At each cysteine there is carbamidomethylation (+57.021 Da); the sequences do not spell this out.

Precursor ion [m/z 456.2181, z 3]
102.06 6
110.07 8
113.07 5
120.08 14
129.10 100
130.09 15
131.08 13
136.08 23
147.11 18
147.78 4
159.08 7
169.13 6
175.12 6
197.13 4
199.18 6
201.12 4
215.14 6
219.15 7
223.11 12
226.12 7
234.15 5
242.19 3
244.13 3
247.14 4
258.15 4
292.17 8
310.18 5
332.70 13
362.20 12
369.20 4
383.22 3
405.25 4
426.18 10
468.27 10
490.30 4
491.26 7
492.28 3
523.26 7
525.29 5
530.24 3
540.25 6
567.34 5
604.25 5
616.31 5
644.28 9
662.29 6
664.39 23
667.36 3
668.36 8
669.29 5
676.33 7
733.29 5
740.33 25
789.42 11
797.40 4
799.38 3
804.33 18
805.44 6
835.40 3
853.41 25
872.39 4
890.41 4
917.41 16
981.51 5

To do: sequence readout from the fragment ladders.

The precursor m/z of 456.2181 at charge 3+ translates to a neutral mass of 1365.632 Da.

y series from the C-terminal end, starting value H2O + H+ (19.018):
y1 147.11: +128.09 = K
y2 310.18: +163.07 = Y
y4 604.25: +294.07 = a gap consistent with M(+15.99) + M(+15.99)
y5 733.29: +129.04 = E
y6 804.33: +71.04 = A
y7 917.41: +113.08 = L/I
Going from the last y ion to the whole peptide (MH+): 449.23 = an unassigned stretch

Reading, N- to C-terminus: <gap 449.23>LAE<gap 294.07>YK (unresolved stretches are given as masses). L stands for leucine or isoleucine, which have the same mass.

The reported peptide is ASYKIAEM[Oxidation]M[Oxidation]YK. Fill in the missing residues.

449.23 = ASYK (calculated 449.227)
294.07 = M[Oxidation]M[Oxidation] (calculated 294.071)
Calculated mass 1365.631 Da; observed 1365.632 Da.

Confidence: confident, 99%
Peak identities:
ion	m/z
imm(E)	102.06
y1-H2O	129.10
y1-NH3	130.09
a2	131.08
imm(Y)	136.08
y1	147.11
b2	159.08
y2-H2O	292.17
y2	310.18
internal YKI	405.25
y8-CH4SO^2	491.26
internal SYKI	492.28
y8^2	523.26
y4-CH4SO	540.25
y4	604.25
y5-CH4SO	669.29
y5	733.29
y6-CH4SO	740.33
y6	804.33
y7-CH4SO	853.41
y7	917.41
y8-CH4SO	981.51